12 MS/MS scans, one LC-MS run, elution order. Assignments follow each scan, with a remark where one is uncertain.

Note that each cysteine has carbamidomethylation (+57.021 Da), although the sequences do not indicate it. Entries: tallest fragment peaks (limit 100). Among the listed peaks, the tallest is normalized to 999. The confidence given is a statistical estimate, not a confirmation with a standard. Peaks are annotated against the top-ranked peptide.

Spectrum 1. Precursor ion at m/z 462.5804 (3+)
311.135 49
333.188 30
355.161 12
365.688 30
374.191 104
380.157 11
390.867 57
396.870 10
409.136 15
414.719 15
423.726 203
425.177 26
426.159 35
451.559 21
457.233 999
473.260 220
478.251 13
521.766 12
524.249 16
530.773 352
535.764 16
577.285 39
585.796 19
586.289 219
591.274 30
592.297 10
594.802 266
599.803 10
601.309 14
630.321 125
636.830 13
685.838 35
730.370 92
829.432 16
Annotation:
- 730.37: y6
- 365.69: y6^2+
- 829.43: y7 +V
- 601.31: y11^2+
- 636.83: y12^2+ +A
- 592.30: y11-18^2+
Peptide candidates: {"LAEATAVPQDKDK": "90%"}
Modified residues: none
Formula: C59H100N16O22
Theoretical neutral mass: 1384.7198 Da
Observed mass: 1384.719 Da

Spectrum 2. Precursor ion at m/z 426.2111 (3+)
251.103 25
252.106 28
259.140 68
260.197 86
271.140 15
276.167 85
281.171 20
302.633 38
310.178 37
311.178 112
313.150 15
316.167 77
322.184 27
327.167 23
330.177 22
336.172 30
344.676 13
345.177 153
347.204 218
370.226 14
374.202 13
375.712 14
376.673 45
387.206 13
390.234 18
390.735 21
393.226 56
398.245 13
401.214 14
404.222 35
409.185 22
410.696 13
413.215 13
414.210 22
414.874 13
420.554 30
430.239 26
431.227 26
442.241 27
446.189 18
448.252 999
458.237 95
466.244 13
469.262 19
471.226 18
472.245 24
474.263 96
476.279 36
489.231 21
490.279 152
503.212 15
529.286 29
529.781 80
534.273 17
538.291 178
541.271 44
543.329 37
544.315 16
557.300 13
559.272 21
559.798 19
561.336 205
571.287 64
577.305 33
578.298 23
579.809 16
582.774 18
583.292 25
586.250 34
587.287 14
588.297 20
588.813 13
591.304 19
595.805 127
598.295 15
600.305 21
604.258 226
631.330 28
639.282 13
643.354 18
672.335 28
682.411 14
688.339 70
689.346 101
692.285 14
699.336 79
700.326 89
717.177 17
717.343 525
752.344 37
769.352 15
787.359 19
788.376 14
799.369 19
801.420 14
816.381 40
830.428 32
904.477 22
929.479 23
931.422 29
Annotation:
- 322.18: y2 +FR
- 393.23: y3 +A
- 490.28: y4 +P
- 577.31: y5 +S
- 442.24: b4
- 571.29: b5 +E
- 700.33: b6 +E
- 787.36: b7 +S
- 688.34: y6-18
- 344.68: y6-18^2+
- 769.35: b7-18
- 672.34: a6
Peptide candidates: {"LRGDEESPAFR": "90%"}
Modified residues: none
Formula: C54H85N17O19
Theoretical neutral mass: 1275.6208 Da
Observed mass: 1275.611 Da
Probably mixed in: TGSKDDIITATR (3+, m/z 426.56): y2 276.17, y3 347.20, b4 374.20, y4 448.25, b5 489.23, y5 561.34, b6 604.26, b7 717.34, b8 830.43, y8 904.48

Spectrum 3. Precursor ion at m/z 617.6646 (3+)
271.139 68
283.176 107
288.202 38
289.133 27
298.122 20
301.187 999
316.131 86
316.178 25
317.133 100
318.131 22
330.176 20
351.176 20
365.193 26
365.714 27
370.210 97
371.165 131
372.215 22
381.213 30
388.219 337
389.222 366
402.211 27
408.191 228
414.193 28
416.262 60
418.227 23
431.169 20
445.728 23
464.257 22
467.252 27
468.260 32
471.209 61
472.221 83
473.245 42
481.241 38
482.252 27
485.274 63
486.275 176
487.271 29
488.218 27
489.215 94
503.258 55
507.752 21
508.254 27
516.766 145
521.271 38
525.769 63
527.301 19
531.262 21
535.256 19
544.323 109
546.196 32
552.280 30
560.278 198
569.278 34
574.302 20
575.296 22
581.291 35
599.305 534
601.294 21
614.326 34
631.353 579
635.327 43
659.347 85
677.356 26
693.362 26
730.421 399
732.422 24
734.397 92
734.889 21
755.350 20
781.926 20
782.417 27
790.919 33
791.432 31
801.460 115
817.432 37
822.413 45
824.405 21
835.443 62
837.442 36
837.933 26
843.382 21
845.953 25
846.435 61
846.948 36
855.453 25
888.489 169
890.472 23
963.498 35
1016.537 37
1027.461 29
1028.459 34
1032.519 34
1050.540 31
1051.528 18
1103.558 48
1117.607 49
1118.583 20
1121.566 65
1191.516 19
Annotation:
- 288.20: y2 +IR
- 416.26: y3 +Q
- 544.32: y4 +Q
- 631.35: y5 +S
- 316.18: y5^2+
- 730.42: y6 +V
- 365.71: y6^2+
- 801.46: y7 +A
- 888.49: y8 +S
- 1016.54: y9 +Q
- 1117.61: y10 +T
- 677.36: y12^2+ +HV
- 790.92: y14^2+ +LN
- 890.47: y16^2+ +AQ
- 271.14: b3 +AAQ
- 635.33: b6 +LNH
- 734.40: b7 +V
- 835.44: b8 +T
- 418.23: b8^2+
- 963.50: b9 +Q
- 482.25: b9^2+
- 1050.54: b10 +S
- 525.77: b10^2+
- 1121.57: b11 +A
- 527.30: y4-17
- 614.33: y5-17
- 781.93: y14-18^2+
- 782.42: y14-17^2+
- 845.95: y15-18^2+
- 846.44: y15-17^2+
- 481.24: b5-17
- 817.43: b8-18
- 473.25: b9-18^2+
- 1032.52: b10-18
- 516.77: b10-18^2+
- 1103.56: b11-18
- 552.28: b11-18^2+
- 351.18: int(NHV)
- 365.19: int(LNH)
- 370.21: int(QQI)
Peptide candidates: {"AAQLNHVTQSAVSQQIR": "99%"}
Modified residues: none
Formula: C77H131N27O26
Theoretical neutral mass: 1849.9759 Da
Observed mass: 1849.972 Da

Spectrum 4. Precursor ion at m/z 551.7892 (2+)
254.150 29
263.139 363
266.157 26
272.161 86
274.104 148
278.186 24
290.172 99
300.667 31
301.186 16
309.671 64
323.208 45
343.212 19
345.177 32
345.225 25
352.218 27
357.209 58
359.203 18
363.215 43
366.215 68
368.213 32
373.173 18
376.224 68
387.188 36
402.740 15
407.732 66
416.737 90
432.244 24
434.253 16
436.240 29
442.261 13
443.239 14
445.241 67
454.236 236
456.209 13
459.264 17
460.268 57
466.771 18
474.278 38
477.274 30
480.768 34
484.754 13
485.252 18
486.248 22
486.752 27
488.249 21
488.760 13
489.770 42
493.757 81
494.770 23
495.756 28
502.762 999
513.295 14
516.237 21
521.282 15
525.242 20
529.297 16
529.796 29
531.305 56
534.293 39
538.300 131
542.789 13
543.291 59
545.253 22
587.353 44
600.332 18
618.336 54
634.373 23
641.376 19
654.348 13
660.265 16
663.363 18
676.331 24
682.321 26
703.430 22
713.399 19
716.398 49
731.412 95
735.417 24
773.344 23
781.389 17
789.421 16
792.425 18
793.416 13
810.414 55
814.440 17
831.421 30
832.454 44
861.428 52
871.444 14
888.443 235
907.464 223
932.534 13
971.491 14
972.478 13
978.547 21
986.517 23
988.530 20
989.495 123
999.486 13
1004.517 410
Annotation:
- 345.23: y3 +AVR
- 587.35: y5 +LE
- 716.40: y6 +E
- 831.42: y7 +D
- 888.44: y8 +G
- 989.50: y9 +T
- 272.16: b3 +LTG
- 387.19: b4 +D
- 516.24: b5 +E
- 971.49: y9-18
- 486.25: y9-18^2+
- 254.15: b3-18
- 542.79: prec-18^2+
- 486.75: y9-18^2+ iso1
Peptide candidates: {"LTGDELEAVR": "90%"}
Modified residues: none
Formula: C46H79N13O18
Theoretical neutral mass: 1101.5666 Da
Observed mass: 1101.564 Da

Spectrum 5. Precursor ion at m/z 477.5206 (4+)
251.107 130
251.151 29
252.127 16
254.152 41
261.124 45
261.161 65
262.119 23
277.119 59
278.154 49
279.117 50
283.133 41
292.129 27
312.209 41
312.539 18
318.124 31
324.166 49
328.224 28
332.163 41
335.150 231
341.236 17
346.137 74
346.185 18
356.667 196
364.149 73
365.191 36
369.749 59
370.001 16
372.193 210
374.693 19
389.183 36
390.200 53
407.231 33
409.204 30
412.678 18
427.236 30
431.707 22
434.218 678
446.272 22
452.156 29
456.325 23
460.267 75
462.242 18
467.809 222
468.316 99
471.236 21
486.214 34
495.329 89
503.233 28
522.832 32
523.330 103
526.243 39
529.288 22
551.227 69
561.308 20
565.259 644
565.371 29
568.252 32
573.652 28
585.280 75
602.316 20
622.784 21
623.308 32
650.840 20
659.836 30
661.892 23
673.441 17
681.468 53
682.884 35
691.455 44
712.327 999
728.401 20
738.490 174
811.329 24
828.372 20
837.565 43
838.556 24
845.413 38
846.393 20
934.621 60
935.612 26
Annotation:
- 681.47: y6
- 341.24: y6^2+
- 738.49: y7 +G
- 369.75: y7^2+
- 837.57: y8 +V
- 934.62: y9 +P
- 467.81: y9^2+
- 312.21: y9^3+
- 661.89: y12^2+ +PYQ
- 262.12: b2 +NF
- 486.21: b4 +SH
- 585.28: b5 +V
- 468.32: y4-17
- 523.33: y10-17^2+
- 568.25: b5-17
- 828.37: b7-17
Peptide candidates: {"NFSHVPYQPVGPVKLPK": "90%"}
Modified residues: none
Formula: C91H139N23O22
Theoretical neutral mass: 1906.0465 Da
Observed mass: 1906.053 Da

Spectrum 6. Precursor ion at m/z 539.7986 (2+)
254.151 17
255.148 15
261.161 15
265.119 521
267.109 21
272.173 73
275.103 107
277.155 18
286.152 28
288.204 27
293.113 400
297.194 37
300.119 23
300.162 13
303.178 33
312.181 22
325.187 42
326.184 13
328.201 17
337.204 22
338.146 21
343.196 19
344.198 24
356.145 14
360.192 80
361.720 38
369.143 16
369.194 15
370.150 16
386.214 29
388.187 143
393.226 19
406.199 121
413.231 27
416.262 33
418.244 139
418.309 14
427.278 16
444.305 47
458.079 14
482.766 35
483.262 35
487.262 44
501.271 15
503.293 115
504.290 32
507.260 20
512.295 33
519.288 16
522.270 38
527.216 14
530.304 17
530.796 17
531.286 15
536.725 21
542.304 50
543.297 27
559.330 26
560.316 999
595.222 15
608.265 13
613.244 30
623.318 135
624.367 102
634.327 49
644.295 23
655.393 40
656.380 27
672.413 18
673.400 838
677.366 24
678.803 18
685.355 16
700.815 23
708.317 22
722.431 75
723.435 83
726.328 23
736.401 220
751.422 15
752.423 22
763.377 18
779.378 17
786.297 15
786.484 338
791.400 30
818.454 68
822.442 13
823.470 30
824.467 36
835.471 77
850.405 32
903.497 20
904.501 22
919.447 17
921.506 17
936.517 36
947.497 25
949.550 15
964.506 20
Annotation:
- 303.18: y2 +QR
- 416.26: y3 +L
- 503.29: y4 +S
- 560.32: y5 +G
- 673.40: y6 +L
- 337.20: y6^2+
- 786.48: y7 +I
- 949.55: y8 +Y
- 293.11: b2 +EY
- 406.20: b3 +I
- 286.15: y2-17
- 542.30: y5-18
- 655.39: y6-18
- 656.38: y6-17
- 328.20: y6-18^2+
- 275.10: b2-18
- 388.19: b3-18
- 501.27: b4-18
- 265.12: a2
- 530.80: prec-18^2+
- 531.29: prec-17^2+
- 277.16: int(YI)
Peptide candidates: {"EYILGSLQR": "99%"}
Modified residues: none
Formula: C48H79N13O15
Theoretical neutral mass: 1077.5819 Da
Observed mass: 1077.583 Da

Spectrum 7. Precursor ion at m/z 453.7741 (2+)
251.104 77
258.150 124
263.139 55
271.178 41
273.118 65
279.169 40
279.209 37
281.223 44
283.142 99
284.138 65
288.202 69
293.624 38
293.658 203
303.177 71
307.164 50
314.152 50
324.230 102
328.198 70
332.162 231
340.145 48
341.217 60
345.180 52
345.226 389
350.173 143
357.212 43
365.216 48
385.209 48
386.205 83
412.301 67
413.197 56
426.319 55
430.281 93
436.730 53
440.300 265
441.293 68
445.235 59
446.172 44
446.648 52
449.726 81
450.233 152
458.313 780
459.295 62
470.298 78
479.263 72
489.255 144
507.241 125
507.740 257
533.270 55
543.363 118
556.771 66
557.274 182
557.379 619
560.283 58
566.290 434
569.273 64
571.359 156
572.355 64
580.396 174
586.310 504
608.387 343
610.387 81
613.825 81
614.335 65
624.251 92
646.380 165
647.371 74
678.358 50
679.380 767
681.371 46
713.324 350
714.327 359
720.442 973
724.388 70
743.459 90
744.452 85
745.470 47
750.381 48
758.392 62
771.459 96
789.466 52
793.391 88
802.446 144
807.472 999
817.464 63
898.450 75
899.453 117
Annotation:
- 288.20: y2 +LR
- 345.23: y3 +G
- 458.31: y4 +L
- 557.38: y5 +V
- 720.44: y6 +Y
- 807.47: y7 +S
- 350.17: b3 +VSY
- 271.18: y2-17
- 328.20: y3-17
- 440.30: y4-18
- 789.47: y7-18
- 332.16: b3-18
Peptide candidates: {"VSYVLGLR": "99%"}
Modified residues: none
Formula: C42H71N11O11
Theoretical neutral mass: 905.5335 Da
Observed mass: 905.534 Da

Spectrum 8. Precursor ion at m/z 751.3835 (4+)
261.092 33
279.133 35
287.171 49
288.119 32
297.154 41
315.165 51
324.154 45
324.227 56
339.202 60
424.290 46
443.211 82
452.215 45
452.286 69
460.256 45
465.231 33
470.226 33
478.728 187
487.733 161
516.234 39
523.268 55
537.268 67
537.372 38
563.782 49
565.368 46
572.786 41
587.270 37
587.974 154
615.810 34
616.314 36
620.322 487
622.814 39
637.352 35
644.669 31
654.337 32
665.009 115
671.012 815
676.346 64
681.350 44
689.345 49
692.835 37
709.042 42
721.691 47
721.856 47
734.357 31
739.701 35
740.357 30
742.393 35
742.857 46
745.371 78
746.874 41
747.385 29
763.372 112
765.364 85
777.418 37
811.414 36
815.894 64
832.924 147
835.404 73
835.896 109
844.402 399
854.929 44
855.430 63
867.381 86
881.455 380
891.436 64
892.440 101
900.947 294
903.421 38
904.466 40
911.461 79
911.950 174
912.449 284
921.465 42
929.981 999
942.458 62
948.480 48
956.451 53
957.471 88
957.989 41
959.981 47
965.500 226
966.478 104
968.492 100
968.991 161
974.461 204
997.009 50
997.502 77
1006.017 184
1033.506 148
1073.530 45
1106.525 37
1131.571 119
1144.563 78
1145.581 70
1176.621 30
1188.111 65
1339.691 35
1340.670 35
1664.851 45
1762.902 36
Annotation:
- 1176.62: y11
- 1339.69: y12 +Y
- 523.27: y14^3+ +VE
- 1664.85: y15 +P
- 832.92: y15^2+
- 881.46: y16^2+ +P
- 587.97: y16^3+
- 929.98: y17^2+ +P
- 620.32: y17^3+
- 965.50: y18^2+ +A
- 654.34: y26^4+
- 261.09: b2 +ME
- 903.42: b9
- 452.22: b9^2+
- 974.46: b10 +A
- 487.73: b10^2+
- 1073.53: b11 +V
- 537.27: b11^2+
- 1144.56: b12 +A
- 572.79: b12^2+
- 942.46: b19^2+
- 921.47: y17-17^2+
- 1006.02: y19-18^2+
- 443.21: b9-18^2+
- 956.45: b10-18
- 478.73: b10-18^2+
- 563.78: b12-18^2+
- 746.87: prec-18^4+
- 315.17: int(GSAV)
- 339.20: int(AVAP)
Peptide candidates: {"MEKTPATGSAVAPPPVEYGTDSITKLEGR": "90%"}
Modified residues: none
Formula: C130H212N34O45S
Theoretical neutral mass: 3001.5067 Da
Observed mass: 3001.505 Da

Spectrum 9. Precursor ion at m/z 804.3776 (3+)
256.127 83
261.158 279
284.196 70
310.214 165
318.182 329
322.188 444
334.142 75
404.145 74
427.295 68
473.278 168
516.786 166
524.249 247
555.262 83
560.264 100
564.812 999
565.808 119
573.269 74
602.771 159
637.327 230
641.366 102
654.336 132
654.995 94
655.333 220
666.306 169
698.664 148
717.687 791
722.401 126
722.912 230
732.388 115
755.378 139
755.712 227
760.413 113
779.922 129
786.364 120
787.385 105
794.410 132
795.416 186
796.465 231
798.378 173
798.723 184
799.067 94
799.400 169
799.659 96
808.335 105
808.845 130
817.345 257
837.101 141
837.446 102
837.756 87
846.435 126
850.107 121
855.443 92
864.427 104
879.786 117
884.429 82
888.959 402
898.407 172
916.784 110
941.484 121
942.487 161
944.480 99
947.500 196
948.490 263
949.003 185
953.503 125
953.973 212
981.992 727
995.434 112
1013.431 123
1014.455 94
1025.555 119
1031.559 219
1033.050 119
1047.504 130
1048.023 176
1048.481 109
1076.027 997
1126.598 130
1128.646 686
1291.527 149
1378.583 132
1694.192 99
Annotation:
- 322.19: y2 +FR
- 524.25: y4 +SD
- 637.33: y5 +L
- 898.41: y7 +TC
- 1013.43: y8 +D
- 1291.53: y10 +YD
- 1378.58: y11 +S
- 817.35: y14^2+ +PGT
- 427.30: b4
- 995.43: y8-18
- 808.34: y14-18^2+
- 808.85: y14-17^2+
- 310.21: b3-18
- 760.41: b7-18
- 798.38: prec-18^3+
Peptide candidates: {"LTLVSTYPGTSYDDTCLSDFR": "90%"}
Modified residues: only the fixed ones
Formula: C105H159N25O38S
Theoretical neutral mass: 2410.0999 Da
Observed mass: 2410.111 Da

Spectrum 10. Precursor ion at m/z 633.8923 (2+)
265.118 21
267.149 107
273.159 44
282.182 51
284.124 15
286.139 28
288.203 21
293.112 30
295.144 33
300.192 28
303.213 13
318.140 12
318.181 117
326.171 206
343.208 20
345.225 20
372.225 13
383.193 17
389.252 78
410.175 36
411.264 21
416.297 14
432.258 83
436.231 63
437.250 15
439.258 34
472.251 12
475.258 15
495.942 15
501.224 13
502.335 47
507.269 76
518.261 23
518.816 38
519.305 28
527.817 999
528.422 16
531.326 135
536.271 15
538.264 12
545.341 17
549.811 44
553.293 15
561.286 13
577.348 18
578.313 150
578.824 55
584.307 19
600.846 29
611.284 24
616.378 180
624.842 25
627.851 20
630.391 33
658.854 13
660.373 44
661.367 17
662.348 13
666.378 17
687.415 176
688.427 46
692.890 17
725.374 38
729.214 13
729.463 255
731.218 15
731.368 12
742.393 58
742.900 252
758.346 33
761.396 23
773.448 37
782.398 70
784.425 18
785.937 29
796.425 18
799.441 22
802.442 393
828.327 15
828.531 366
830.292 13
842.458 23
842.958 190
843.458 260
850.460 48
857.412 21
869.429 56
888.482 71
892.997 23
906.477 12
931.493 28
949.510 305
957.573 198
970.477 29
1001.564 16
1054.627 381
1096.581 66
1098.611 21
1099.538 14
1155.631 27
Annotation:
- 288.20: y2 +LR
- 389.25: y3 +T
- 502.34: y4 +I
- 616.38: y5 +N
- 729.46: y6 +L
- 828.53: y7 +V
- 957.57: y8 +E
- 1054.63: y9 +P
- 527.82: y9^2+
- 577.35: y10^2+ +V
- 439.26: b4
- 372.23: y3-17
- 518.82: y9-18^2+
- 519.31: y9-17^2+
- 411.26: a4
- 326.17: int(VPE)
- 666.38: int(PEVLNI)
Peptide candidates: {"LVPEVLNITLR": "99%"}
Modified residues: none
Formula: C58H103N15O16
Theoretical neutral mass: 1265.7707 Da
Observed mass: 1265.770 Da
Probably mixed in: VADLNAFAETSGFAAGFGR (3+, m/z 634.31): b3 286.14, y4 436.23, y5 507.27, b6 584.31, y7 725.37, b7 731.37, y8 782.40, y9 869.43, y10 970.48

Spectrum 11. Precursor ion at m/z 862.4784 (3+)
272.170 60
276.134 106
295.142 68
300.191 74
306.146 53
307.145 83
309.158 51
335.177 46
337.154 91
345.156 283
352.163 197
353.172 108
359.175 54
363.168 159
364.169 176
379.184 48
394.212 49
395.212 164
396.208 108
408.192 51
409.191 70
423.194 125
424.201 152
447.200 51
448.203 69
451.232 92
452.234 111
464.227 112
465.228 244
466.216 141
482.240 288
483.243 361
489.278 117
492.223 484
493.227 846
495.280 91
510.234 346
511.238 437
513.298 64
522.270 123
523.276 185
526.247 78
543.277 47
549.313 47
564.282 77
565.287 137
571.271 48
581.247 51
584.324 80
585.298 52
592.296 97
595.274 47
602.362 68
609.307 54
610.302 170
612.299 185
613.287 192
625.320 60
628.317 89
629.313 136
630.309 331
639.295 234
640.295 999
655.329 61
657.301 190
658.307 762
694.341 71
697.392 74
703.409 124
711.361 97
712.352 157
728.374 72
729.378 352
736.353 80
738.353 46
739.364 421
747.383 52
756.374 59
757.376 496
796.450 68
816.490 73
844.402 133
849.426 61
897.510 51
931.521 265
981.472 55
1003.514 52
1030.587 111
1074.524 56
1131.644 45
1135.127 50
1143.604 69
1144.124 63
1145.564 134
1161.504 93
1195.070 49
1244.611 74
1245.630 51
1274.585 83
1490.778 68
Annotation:
- 489.28: y4
- 602.36: y5 +L
- 703.41: y6 +T
- 816.49: y7 +L
- 931.52: y8 +D
- 1030.59: y9 +V
- 1131.64: y10 +T
- 1490.78: y14
- 300.19: b3 +TVV
Peptide candidates: {"TVVPLGTSGAIVTSGNTVDLTLSNLR": "90%"}
Modified residues: none
Formula: C111H193N31O39
Theoretical neutral mass: 2584.4072 Da
Observed mass: 2584.413 Da

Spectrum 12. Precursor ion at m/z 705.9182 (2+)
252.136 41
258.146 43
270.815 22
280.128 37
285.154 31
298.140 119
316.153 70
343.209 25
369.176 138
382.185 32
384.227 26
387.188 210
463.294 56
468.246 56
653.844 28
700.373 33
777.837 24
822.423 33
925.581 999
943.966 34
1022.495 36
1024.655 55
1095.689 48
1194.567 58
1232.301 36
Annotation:
- 925.58: y9
- 463.29: y9^2+
- 1024.66: y10 +V
- 1095.69: y11 +A
- 316.15: b3 +ESV
- 387.19: b4 +A
- 298.14: b3-18
- 369.18: b4-18
- 468.25: b5-18
- 258.15: int(SVA)
Peptide candidates: {"ESVAVPVALLSGLR": "60%"}
Observed mass: 1409.822 Da

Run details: Biological source: Myxococcus xanthus DK 1622. The sample: strain: DK1622 background; material: cells. enzyme=trypsin. How were the spectra acquired? On Orbitrap Exploris 480, using HCD.